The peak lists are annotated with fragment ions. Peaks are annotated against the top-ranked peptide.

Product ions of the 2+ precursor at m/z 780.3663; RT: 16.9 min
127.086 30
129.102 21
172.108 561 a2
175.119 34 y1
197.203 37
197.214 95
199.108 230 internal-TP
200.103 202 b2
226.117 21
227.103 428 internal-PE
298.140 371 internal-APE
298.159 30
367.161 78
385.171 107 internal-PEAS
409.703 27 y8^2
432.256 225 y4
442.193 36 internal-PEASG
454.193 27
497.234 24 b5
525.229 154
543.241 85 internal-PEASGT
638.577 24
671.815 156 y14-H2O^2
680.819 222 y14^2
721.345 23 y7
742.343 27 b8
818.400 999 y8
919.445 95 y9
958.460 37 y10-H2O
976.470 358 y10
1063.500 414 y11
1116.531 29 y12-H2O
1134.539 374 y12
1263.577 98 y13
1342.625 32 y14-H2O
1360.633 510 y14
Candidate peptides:
* [+57.0215]-AAPEASGTPSSDAVSR	65%

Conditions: The origin of the sample is Homo sapiens. Conditions of this sample: material: sputum. The protease here was trypsin. Instrument | Q Exactive HF.